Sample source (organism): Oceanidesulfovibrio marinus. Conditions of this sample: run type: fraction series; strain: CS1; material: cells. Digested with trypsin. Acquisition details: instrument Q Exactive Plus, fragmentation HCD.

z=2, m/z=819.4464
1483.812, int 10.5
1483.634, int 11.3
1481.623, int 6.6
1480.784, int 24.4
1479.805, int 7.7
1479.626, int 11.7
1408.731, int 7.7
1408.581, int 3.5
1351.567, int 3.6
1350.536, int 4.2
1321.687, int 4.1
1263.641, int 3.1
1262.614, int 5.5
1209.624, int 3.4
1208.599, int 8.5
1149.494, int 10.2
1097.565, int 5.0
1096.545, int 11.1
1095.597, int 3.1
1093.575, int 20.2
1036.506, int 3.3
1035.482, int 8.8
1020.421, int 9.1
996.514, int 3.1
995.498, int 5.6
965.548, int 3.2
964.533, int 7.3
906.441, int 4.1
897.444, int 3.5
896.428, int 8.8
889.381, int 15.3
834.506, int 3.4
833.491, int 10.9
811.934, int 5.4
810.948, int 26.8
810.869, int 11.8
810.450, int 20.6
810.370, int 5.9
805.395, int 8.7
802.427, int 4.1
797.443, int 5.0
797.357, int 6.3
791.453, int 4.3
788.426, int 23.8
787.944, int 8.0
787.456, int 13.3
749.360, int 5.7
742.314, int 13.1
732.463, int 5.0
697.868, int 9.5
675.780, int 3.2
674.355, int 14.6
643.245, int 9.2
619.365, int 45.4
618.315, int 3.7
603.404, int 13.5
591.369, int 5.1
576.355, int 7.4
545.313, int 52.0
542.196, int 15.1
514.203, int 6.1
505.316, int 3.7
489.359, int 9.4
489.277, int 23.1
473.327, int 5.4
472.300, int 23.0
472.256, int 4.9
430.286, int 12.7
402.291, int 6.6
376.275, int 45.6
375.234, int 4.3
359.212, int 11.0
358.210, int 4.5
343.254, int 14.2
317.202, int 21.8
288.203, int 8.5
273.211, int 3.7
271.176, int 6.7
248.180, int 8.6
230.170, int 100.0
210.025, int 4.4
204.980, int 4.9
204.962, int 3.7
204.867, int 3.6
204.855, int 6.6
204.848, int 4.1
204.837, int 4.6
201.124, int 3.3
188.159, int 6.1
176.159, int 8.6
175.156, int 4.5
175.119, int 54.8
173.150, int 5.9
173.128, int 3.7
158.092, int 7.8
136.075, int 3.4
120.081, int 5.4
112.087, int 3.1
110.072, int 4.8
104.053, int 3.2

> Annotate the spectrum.
376.275 -> y1+ +K(tmt) | 489.359 -> y2+ +L | 603.404 -> y3+ +N | 833.491 -> y5+ +TE | 964.533 -> y6+ +M | 1093.575 -> y7+ +E | 1208.599 -> y8+ +D | 1321.687 -> y9+ +I | 317.202 -> b1+ +(tmt)-S | 430.286 -> b2+ +I | 545.313 -> b3+ +D | 674.355 -> b4+ +E | 805.395 -> b5+ +M | 906.441 -> b6+ +T | 1035.482 -> b7+ +E | 1262.614 -> b9+ +NL | 402.291 -> a2+ | 104.053 -> M immonium | 230.170 -> tag ion

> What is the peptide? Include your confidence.
  (tmt)-SIDEMTENLK(tmt)	99%